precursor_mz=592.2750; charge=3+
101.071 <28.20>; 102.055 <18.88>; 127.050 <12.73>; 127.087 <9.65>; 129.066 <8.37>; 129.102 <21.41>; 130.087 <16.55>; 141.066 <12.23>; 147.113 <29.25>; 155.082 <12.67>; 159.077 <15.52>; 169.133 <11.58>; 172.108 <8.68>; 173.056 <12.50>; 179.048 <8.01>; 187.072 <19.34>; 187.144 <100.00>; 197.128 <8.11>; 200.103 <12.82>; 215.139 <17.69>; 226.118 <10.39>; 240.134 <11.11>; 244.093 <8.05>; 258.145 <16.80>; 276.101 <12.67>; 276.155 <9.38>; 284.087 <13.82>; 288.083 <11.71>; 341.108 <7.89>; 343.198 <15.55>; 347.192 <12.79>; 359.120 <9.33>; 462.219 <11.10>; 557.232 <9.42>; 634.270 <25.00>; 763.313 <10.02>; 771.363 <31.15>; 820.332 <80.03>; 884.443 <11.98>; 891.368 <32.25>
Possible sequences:
- TIQAADGNLAGEGDDAEK (confident)
Mods: none | Chemical formula: C71H115N21O32 | Calculated monoisotopic mass: 1773.8017 Da | Precursor mass error: +0.8 ppm | Cleavages seen: 11 of 17 | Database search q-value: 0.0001 | Observed mass: 1773.803 Da | Residues the ladder does not order: T1-I2, A4-N8, G13-D14
Fragment matches:
* 101.071 = imm Q
* 102.055 = imm E
* 129.066 = int AG
* 129.102 = y1-18
* 130.087 = y1-17
* 147.113 = y1
* 159.077 = int AD-28
* 172.108 = int QA-28
* 173.056 = int DG
* 187.072 = int AD
* 187.144 = a2
* 197.128 = b2-18
* 200.103 = int QA
* 215.139 = b2
* 244.093 = int ADG
* 258.145 = y2-18
* 276.155 = y2
* 288.083 = int GDD
* 343.198 = b3
* 347.192 = y3
* 359.120 = int GEGD
* 462.219 = y4
* 634.270 = y6
* 763.313 = y7
* 771.363 = b8
* 820.332 = y8
* 884.443 = b9
* 891.368 = y9

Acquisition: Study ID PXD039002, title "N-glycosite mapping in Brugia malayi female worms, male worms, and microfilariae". In terms of species, the sample is from Brugia malayi. Conditions of this sample: material: whole worms; time: adult male; treatment: PNGase F deglycosylation in 18O water; extract: total tryptic peptides (no enrichment). Proteolytic enzyme: trypsin. MS used: Q Exactive.